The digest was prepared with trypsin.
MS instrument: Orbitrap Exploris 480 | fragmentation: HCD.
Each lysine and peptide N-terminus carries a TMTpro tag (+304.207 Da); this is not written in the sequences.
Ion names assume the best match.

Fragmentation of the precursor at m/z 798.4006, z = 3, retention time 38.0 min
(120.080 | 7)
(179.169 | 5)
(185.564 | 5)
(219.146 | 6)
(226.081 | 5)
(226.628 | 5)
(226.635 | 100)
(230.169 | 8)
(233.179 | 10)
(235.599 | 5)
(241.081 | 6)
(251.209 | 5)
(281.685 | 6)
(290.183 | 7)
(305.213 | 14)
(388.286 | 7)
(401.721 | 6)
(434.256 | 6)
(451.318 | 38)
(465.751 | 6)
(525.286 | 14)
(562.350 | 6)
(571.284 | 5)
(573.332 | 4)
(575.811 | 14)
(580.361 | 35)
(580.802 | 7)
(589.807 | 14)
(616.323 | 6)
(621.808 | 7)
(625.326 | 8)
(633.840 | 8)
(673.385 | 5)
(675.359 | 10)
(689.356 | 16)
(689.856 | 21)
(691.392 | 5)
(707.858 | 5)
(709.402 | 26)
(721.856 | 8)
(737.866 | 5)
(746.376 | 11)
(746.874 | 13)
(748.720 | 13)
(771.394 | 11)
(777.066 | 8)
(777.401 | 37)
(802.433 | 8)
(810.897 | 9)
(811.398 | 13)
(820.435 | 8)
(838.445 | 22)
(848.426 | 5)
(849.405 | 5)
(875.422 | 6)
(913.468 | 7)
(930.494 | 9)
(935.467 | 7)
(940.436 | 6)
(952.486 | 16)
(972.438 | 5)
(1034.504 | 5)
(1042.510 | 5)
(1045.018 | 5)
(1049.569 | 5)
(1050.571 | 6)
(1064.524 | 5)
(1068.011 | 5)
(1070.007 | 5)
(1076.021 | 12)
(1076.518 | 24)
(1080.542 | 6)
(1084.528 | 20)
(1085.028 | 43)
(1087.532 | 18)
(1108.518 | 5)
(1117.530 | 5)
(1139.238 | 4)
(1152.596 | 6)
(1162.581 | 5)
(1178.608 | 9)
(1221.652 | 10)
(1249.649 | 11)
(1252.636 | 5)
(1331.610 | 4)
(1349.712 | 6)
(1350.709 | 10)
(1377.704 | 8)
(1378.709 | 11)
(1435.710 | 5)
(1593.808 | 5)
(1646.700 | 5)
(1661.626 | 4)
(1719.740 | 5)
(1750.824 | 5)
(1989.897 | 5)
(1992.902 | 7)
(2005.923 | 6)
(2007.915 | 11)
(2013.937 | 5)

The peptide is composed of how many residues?
Its length is 14 residues.

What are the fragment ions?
{"y1": 451.318, "y2": 580.361, "y3": 709.402, "y4": 838.445, "y5": 952.486, "y6": 1080.542, "y8": 1252.636, "b1": 434.256, "b6++": 571.284, "b7++": 621.808, "y2-H2O": 562.350, "y3-H2O": 691.392, "y4-H2O": 820.435, "y5-NH3": 935.467, "b2-NH3": 573.332, "b4-CH4SO": 802.433, "b4-H2O": 848.426, "b4-NH3": 849.405, "b5-CH4SO": 930.494, "b7-CH4SO": 1178.608, "b8-CH4SO": 1249.649, "b9-CH4SO": 1377.704, "prec-CH4SO+++": 777.066, "imm(F)": 120.080, "intact tag": 305.213, "b9-CH4SO 13C": 1378.709}

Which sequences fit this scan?
1. ERM(+15.99)EQFTAQNEEEK [near certain]

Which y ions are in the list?
y1, y2, y3, y4, y5, y6 and y8.

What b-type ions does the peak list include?
b1, b6 and b7.

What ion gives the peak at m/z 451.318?
The identity of the m/z 451.318 peak is y1: the last residue (K), charge 1+.